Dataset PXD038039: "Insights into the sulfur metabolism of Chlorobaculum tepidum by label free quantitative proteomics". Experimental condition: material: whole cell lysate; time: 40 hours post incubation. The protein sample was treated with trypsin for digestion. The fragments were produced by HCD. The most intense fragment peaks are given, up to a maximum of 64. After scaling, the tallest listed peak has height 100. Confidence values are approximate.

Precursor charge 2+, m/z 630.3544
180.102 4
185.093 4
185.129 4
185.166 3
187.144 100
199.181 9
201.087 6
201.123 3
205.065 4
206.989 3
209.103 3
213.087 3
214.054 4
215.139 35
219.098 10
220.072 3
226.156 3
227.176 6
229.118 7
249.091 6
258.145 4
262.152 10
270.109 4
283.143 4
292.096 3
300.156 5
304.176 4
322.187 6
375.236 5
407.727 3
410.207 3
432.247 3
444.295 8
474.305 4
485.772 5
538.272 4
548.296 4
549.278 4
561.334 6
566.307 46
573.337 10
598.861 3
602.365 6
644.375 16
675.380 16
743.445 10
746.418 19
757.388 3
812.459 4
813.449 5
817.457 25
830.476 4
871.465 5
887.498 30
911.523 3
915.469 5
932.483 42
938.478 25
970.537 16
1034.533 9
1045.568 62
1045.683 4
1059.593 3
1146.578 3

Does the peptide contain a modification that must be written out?
No modifications to list.

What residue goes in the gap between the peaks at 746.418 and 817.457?
The peaks are 71.039 apart, matching alanine (A) with residue mass 71.037.

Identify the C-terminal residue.
Arginine [R].

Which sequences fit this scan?
TILDAANSVISR
Certainty: firm

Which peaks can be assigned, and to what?
187.144 [a2], 199.181 [IL-CO internal], 201.123 [IS internal], 215.139 [b2], 227.176 [IL internal], 229.118 [LD internal], 262.152 [y2], 300.156 [LDA internal], 375.236 [y3], 474.305 [y4], 561.334 [y5], 675.380 [y6], 746.418 [y7], 817.457 [y8], 932.483 [y9], 1045.568 [y10]

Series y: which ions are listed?
y2, y3, y4, y5, y6, y7, y8, y9 and y10.

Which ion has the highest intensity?
Peak at m/z 187.144, assigned a2: the first 2 residues (TI), charge 1+, minus CO.

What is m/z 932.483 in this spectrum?
It is y9 at m/z 932.483: the last 9 residues (DAANSVISR), charge 1+.

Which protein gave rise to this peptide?
DNA 3'-5' helicase (uvrD, Q8KFI3), residues 299 to 310.